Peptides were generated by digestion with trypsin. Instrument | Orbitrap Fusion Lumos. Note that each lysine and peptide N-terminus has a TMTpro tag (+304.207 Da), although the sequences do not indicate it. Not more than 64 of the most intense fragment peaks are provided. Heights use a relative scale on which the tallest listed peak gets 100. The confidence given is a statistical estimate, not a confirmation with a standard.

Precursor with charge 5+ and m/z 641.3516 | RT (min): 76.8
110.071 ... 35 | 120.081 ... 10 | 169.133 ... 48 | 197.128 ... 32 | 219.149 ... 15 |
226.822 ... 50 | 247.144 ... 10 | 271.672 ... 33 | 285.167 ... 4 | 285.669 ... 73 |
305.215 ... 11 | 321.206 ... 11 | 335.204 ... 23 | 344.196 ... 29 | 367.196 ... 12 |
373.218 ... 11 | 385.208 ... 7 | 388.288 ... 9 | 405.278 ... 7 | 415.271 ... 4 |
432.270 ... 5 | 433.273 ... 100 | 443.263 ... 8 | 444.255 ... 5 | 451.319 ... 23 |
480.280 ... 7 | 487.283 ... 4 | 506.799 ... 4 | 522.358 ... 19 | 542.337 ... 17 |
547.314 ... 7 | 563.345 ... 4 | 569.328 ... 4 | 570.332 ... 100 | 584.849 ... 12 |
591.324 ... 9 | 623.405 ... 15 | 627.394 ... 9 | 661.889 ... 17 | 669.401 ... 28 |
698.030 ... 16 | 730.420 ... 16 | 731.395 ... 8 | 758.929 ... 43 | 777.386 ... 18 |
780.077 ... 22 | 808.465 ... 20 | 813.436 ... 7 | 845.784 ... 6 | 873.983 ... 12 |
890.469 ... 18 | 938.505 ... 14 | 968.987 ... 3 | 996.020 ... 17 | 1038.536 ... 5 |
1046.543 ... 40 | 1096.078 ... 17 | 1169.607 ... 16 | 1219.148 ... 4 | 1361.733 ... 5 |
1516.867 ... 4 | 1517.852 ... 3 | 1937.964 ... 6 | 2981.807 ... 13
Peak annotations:
373.218: y3
444.255: y4
591.324: y5
777.386: y7
890.469: y8
661.889: y9++
730.420: y10++
487.283: y10+++
1516.867: y11
758.929: y11++
808.465: y12++
873.983: y13++
938.505: y14++
996.020: y15++
1046.543: y16++
698.030: y16+++
1096.078: y17++
1169.607: y18++
780.077: y18+++
1219.148: y19++
433.273: b1
570.332: b2
285.669: b2++
669.401: b3
335.204: b3++
506.799: b6++
405.278: a1
542.337: a2
169.133: int VP-CO
197.128: int VP
219.149: int VF-CO
247.144: int VF
344.196: int PVF
443.263: int VPVF
110.071: imm H
120.081: imm F
305.215: whole tag
Peptide: QHVPVFVTDEMVGHKLGEFAPTR (confidence 0.99)
Modified residues: only the fixed ones
Precursor error: -1.2 ppm
Share of listed intensity explained: 75%